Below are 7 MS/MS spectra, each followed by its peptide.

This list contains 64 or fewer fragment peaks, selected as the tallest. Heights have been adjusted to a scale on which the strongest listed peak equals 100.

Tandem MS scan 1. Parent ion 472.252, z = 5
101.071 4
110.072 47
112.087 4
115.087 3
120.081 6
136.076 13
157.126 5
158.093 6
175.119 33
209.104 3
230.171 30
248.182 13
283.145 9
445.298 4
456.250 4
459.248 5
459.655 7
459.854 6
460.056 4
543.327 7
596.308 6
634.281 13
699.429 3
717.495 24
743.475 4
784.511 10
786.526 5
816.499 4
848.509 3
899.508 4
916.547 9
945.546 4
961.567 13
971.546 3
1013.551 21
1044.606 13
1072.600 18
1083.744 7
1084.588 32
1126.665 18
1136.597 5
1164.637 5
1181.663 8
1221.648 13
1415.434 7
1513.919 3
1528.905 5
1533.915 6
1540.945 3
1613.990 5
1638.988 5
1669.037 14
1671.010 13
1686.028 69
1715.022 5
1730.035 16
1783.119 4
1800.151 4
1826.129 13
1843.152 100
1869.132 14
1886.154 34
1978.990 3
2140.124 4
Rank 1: [TMT6plex]-M[Oxidation]K[TMT6plex]NC[Carbamidomethyl]QHANAERPTVAR
P(correct): 99%
Interpreted peaks: [(101.071, "Q immonium"), (110.072, "H immonium"), (112.087, "R-NH3 immonium"), (158.093, "y1-NH3"), (175.119, "y1"), (230.171, "cleaved tag"), (543.327, "y5"), (699.429, "y6"), (784.511, "b3-CH4SO"), (848.509, "b3"), (899.508, "y8"), (1013.551, "y9"), (1072.600, "b5-CH4SO"), (1084.588, "y10"), (1136.597, "b5"), (1221.648, "y11")]

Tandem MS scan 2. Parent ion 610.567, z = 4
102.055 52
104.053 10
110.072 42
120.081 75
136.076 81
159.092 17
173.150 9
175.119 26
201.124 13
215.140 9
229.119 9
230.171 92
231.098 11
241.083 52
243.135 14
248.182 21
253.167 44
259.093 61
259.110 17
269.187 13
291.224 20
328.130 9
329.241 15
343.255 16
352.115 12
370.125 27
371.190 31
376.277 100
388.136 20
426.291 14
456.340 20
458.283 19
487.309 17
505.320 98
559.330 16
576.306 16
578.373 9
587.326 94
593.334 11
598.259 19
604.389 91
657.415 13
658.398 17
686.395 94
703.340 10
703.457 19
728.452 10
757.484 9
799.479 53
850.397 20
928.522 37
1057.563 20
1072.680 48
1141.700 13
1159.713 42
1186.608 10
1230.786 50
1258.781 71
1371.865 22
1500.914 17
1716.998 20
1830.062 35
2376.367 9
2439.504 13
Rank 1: [TMT6plex]-VEEVLEEEEEEYVVEK[TMT6plex]
P(correct): 99%
Interpreted peaks: [(102.055, "E immonium"), (136.076, "Y immonium"), (201.124, "internal-EV-CO"), (215.140, "internal-LE-CO"), (229.119, "internal-EV"), (230.171, "cleaved tag"), (231.098, "internal-EE-CO"), (241.083, "internal-EE-H2O"), (243.135, "internal-LE"), (253.167, "y2++"), (259.093, "internal-EE"), (329.241, "b1"), (370.125, "internal-EEE-H2O"), (376.277, "y1"), (388.136, "internal-EEE"), (458.283, "b2"), (487.309, "y2-H2O"), (505.320, "y2"), (559.330, "a3"), (587.326, "b3"), (604.389, "y3"), (658.398, "a4"), (686.395, "b4"), (703.457, "y4"), (799.479, "b5"), (928.522, "b6"), (1057.563, "b7"), (1186.608, "b8")]

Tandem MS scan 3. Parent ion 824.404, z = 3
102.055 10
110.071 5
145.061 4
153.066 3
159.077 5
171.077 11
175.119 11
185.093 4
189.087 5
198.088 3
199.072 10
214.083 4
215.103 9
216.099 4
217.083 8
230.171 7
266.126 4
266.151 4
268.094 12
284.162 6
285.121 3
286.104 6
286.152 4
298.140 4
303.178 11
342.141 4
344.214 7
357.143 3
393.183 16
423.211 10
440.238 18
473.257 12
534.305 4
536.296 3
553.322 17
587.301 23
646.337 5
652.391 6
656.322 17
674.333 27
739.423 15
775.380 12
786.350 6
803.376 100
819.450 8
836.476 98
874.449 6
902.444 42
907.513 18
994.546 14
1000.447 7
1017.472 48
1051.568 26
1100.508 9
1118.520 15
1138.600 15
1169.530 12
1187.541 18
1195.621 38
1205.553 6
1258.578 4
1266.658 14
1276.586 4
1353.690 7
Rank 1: [TMT6plex]-NENSEVDTSAGSGSAPSVLHQR
P(correct): 99%
Interpreted peaks: [(102.055, "E immonium"), (110.071, "H immonium"), (145.061, "internal-GS"), (159.077, "internal-SA"), (171.077, "internal-TS-H2O"), (175.119, "y1"), (185.093, "internal-PS"), (189.087, "internal-TS"), (198.088, "internal-SAG-H2O"), (199.072, "internal-SE-H2O"), (215.103, "internal-VD"), (216.099, "internal-SAG"), (217.083, "internal-SE"), (230.171, "cleaved tag"), (266.126, "internal-HQ"), (266.151, "internal-PSV-H2O"), (284.162, "internal-PSV"), (286.152, "y2-NH3"), (303.178, "y2"), (344.214, "b1"), (423.211, "y3-NH3"), (440.238, "y3"), (473.257, "b2"), (534.305, "internal-PSVLH"), (536.296, "y4-NH3"), (553.322, "y4"), (587.301, "b3"), (646.337, "a4"), (652.391, "y5"), (656.322, "b4-H2O"), (674.333, "b4"), (739.423, "y6"), (775.380, "a5"), (786.350, "b5-NH3"), (803.376, "b5"), (819.450, "y7-NH3"), (836.476, "y7"), (874.449, "a6"), (902.444, "b6"), (907.513, "y8"), (994.546, "y9"), (1000.447, "b7-NH3"), (1017.472, "b7"), (1051.568, "y10"), (1100.508, "b8-H2O"), (1118.520, "b8"), (1138.600, "y11"), (1187.541, "b9-H2O"), (1195.621, "y12"), (1205.553, "b9"), (1258.578, "b10-H2O"), (1266.658, "y13"), (1276.586, "b10"), (1353.690, "y14")]

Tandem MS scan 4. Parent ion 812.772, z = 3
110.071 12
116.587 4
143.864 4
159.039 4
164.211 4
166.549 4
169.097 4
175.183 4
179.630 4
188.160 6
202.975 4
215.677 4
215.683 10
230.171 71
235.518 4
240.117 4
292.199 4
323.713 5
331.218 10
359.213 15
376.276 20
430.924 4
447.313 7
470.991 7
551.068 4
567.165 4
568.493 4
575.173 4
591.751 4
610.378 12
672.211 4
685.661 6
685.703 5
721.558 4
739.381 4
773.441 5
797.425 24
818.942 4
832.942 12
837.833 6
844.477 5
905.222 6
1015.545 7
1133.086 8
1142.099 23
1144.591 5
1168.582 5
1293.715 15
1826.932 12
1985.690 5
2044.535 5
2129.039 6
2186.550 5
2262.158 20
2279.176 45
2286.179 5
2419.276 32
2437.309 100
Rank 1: [TMT6plex]-EAETFK[TMT6plex]EQGNAYYAK[TMT6plex]
P(correct): 99%
Interpreted peaks: [(230.171, "cleaved tag"), (331.218, "a1"), (359.213, "b1"), (376.276, "y1"), (447.313, "y2"), (610.378, "y3"), (773.441, "y4"), (844.477, "y5"), (1015.545, "y7"), (1293.715, "b7"), (1826.932, "b12")]

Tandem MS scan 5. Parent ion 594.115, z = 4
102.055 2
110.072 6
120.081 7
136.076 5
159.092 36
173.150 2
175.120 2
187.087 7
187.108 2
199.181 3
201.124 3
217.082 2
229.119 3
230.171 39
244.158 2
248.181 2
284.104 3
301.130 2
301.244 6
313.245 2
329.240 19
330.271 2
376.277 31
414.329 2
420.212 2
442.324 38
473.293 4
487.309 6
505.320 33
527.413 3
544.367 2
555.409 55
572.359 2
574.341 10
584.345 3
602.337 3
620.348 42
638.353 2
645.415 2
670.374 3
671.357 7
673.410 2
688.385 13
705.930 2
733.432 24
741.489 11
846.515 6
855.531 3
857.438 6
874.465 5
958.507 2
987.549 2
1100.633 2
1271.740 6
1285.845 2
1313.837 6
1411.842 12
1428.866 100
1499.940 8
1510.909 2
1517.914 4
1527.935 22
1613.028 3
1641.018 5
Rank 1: [TMT6plex]-VIIWNTK[TMT6plex]DVILDEK[TMT6plex]
P(correct): 99%
Interpreted peaks: [(102.055, "E immonium"), (159.092, "W immonium"), (201.124, "internal-LD-CO"), (229.119, "internal-LD"), (230.171, "cleaved tag"), (244.158, "y2-H2O++"), (301.130, "internal-WN"), (301.244, "a1"), (329.240, "b1"), (376.277, "y1"), (414.329, "a2"), (442.324, "b2"), (473.293, "y6++"), (487.309, "y2-H2O"), (505.320, "y2"), (527.413, "a3"), (555.409, "b3"), (572.359, "internal-K[TMT6plex]DV"), (574.341, "internal-TK[TMT6plex]D"), (602.337, "y3-H2O"), (620.348, "y3"), (673.410, "internal-TK[TMT6plex]DV"), (688.385, "internal-NTK[TMT6plex]D"), (705.930, "b8-H2O++"), (733.432, "y4"), (741.489, "b4"), (846.515, "y5"), (855.531, "b5"), (1285.845, "a7"), (1313.837, "b7"), (1411.842, "b8-NH3"), (1428.866, "b8"), (1499.940, "a9"), (1510.909, "b9-NH3"), (1527.935, "b9"), (1613.028, "a10"), (1641.018, "b10")]

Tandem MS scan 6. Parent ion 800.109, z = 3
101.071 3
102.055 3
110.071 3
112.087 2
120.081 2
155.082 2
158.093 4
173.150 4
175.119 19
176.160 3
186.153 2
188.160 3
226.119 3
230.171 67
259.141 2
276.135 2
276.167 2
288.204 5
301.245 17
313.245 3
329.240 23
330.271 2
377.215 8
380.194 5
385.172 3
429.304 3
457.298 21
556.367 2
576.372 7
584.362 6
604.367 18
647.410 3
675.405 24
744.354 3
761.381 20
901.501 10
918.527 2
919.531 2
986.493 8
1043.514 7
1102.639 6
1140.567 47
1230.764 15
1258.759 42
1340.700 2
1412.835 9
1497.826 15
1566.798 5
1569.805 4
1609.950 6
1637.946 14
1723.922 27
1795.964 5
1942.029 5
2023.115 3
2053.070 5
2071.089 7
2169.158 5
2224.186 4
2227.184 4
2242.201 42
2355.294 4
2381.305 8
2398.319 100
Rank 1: [TMT6plex]-VQFAPEK[TMT6plex]PGPQPSAETTR
P(correct): 99%
Interpreted peaks: [(101.071, "Q immonium"), (102.055, "E immonium"), (112.087, "R-NH3 immonium"), (120.081, "F immonium"), (155.082, "internal-PG"), (158.093, "y1-NH3"), (175.119, "y1"), (226.119, "internal-PQ"), (230.171, "cleaved tag"), (259.141, "y2-NH3"), (276.135, "internal-QF"), (276.167, "y2"), (301.245, "a1"), (329.240, "b1"), (377.215, "y3"), (380.194, "internal-PGPQ"), (385.172, "internal-PSAE"), (429.304, "a2"), (457.298, "b2"), (576.372, "a3"), (584.362, "internal-PEK[TMT6plex]"), (604.367, "b3"), (647.410, "a4"), (675.405, "b4"), (744.354, "y7-NH3"), (761.381, "y7"), (901.501, "b6"), (986.493, "y9"), (1043.514, "y10"), (1140.567, "y11"), (1230.764, "a7"), (1258.759, "b7"), (1412.835, "b9"), (1497.826, "y12"), (1609.950, "a11"), (1637.946, "b11"), (1723.922, "y14"), (1942.029, "y16"), (2053.070, "y17-NH3"), (2398.319, "prec")]

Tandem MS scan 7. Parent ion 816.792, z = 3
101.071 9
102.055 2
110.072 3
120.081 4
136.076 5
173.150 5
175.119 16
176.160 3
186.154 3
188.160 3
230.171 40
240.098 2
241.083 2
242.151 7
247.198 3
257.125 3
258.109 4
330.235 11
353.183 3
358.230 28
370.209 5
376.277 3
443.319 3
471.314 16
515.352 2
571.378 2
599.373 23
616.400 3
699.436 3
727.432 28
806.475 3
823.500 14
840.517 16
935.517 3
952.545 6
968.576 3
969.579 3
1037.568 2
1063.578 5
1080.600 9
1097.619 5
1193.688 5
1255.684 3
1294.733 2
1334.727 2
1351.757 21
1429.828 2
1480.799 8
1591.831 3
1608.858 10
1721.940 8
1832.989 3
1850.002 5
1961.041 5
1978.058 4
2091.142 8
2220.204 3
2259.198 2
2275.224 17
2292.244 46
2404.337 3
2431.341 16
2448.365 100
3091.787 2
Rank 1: [TMT6plex]-QLQQLQEGTLQEYQK[TMT6plex]R
P(correct): 99%
Interpreted peaks: [(101.071, "Q immonium"), (102.055, "E immonium"), (136.076, "Y immonium"), (175.119, "y1"), (230.171, "cleaved tag"), (240.098, "internal-QE-H2O"), (242.151, "internal-LQ"), (257.125, "internal-QQ"), (258.109, "internal-QE"), (330.235, "a1"), (358.230, "b1"), (370.209, "internal-LQQ"), (443.319, "a2"), (471.314, "b2"), (515.352, "y2-NH3"), (571.378, "a3"), (599.373, "b3"), (699.436, "a4"), (727.432, "b4"), (806.475, "y4-NH3"), (823.500, "y4"), (840.517, "b5"), (935.517, "y5-NH3"), (952.545, "y5"), (968.576, "b6"), (969.579, "b6 M+1"), (1037.568, "y15-NH3++"), (1063.578, "y6-NH3"), (1080.600, "y6"), (1097.619, "b7"), (1193.688, "y7"), (1255.684, "b9"), (1294.733, "y8"), (1334.727, "y9-NH3"), (1351.757, "y9"), (1480.799, "y10"), (1591.831, "y11-NH3"), (1608.858, "y11"), (1721.940, "y12"), (1832.989, "y13-NH3"), (1850.002, "y13"), (1961.041, "y14-NH3"), (1978.058, "y14"), (2091.142, "y15"), (2448.365, "prec")]

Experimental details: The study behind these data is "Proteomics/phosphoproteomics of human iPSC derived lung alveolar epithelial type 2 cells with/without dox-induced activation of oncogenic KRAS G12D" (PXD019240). Organism of origin: Homo sapiens. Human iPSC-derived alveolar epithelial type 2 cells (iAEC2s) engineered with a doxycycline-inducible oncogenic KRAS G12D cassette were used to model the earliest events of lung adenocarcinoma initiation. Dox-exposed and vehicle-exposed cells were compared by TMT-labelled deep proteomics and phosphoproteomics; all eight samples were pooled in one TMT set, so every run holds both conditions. The proteins had been digested by trypsin. Instrument: Q Exactive HF-X. Peaks come from MaxQuant's processed lists, in which most multiply charged fragments are given as 1+.